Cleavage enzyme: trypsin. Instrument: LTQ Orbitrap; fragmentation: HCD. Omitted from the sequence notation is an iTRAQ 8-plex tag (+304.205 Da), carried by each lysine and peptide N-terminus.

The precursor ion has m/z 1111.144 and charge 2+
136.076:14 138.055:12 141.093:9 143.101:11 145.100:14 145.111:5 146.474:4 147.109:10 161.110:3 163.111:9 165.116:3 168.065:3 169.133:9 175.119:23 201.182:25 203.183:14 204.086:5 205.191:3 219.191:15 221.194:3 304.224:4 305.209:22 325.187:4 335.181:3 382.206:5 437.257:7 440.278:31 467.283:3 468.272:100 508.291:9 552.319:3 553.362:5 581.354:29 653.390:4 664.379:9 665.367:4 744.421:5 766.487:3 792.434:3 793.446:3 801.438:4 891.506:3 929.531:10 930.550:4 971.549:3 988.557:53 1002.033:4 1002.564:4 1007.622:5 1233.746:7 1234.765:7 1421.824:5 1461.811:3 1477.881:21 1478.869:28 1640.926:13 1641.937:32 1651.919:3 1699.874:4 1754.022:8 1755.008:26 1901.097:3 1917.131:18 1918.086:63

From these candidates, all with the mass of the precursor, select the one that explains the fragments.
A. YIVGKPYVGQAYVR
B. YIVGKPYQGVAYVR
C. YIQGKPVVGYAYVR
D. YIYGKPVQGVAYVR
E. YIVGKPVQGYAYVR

D. The matched b and y ions number 8 for A, 9 for B, 7 for C, 15 for D and 7 for E.

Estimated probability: 99%
Labelled peaks: immonium Y (136.076) | y1 (175.119) | PVQ internal (325.187) | PVQG internal (382.206) | y3 (437.257) | a1 (440.278) | b1 (468.272) | y4 (508.291) | a2 (553.362) | b2 (581.354) | YGK internal (653.390) | y6 (664.379) | b3 (744.421) | y7 (792.434) | b4 (801.438) | y8 (891.506) | y9 (988.557) | b5 (1233.746) | y11 (1477.881) | y12 (1640.926) | y13 (1754.022)